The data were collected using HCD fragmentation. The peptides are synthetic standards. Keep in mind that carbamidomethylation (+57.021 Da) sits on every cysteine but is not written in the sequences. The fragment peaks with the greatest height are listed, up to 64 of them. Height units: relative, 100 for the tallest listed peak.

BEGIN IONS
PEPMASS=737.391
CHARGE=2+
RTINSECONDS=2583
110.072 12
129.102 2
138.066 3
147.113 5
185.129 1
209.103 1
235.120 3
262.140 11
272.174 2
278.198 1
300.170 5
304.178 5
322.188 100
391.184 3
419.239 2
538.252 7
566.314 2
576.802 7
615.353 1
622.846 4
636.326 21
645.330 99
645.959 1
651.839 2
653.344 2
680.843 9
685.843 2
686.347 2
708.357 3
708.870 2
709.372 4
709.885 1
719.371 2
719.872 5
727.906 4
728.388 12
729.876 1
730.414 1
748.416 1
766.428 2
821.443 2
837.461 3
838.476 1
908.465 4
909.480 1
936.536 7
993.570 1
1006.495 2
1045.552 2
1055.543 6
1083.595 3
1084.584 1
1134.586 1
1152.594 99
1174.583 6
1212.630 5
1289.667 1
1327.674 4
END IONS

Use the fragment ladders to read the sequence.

Precursor neutral mass is 1472.767 Da (m/z 737.391, charge state 2+).

y ladder (C-terminus first), start = water + proton (19.018):
y1 147.113: +128.095 = K
y2 262.140: +115.027 = D
y3 391.184: +129.044 = E
y4 538.252: +147.068 = F
y6 708.357: +170.105 = a gap (could be A + V, or G + L/I, in either order)
y7 821.443: +113.086 = L/I
y8 908.465: +87.022 = S
y9 1055.543: +147.078 = F
y10 1152.594: +97.051 = P
y11 1289.667: +137.073 = H
What is left from the last y ion to MH+: 184.11 = a gap (could be A + L/I, in either order)

b ions read from the N-terminal end; the starting point is a proton (1.007):
b2 185.129: +184.122 = a gap (could be A + L/I, in either order)
b3 322.188: +137.059 = H
b4 419.239: +97.051 = P
b5 566.314: +147.075 = F
b6 653.344: +87.030 = S
b7 766.428: +113.084 = L/I
b8 837.461: +71.033 = A
b9 936.536: +99.075 = V
b10 1083.595: +147.059 = F
b11 1212.630: +129.035 = E
b12 1327.674: +115.044 = D
Final b -> MH+ less water: 128.09 = K

Together the steps give [gap 184.122]HPFSLAVFEDK, with each open stretch written as its mass. Leu and Ile weigh the same, so both are written L.

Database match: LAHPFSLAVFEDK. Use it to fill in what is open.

The gap of 184.122 is LA, calculated 184.121.
The peptide's calculated mass is 1472.766 Da.

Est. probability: 99%
Assigned peaks:
| m/z | ion |
|---|---|
| 110.072 | immonium H |
| 129.102 | y1-H2O |
| 147.113 | y1 |
| 185.129 | b2 |
| 209.103 | internal-AH |
| 235.120 | internal-HP |
| 262.140 | y2 |
| 304.178 | b3-H2O |
| 322.188 | b3 |
| 391.184 | y3 |
| 419.239 | b4 |
| 538.252 | y4 |
| 566.314 | b5 |
| 576.802 | y10^2 |
| 615.353 | internal-PFSLAV |
| 636.326 | y11-H2O^2 |
| 645.330 | y11^2 |
| 653.344 | b6 |
| 680.843 | y12^2 |
| 708.357 | y6 |
| 728.388 | precursor-H2O^2 |
| 748.416 | b7-H2O |
| 766.428 | b7 |
| 821.443 | y7 |
| 837.461 | b8 |
| 908.465 | y8 |
| 936.536 | b9 |
| 1055.543 | y9 |
| 1083.595 | b10 |
| 1134.586 | y10-H2O |
| 1152.594 | y10 |
| 1212.630 | b11 |
| 1289.667 | y11 |
| 1327.674 | b12 |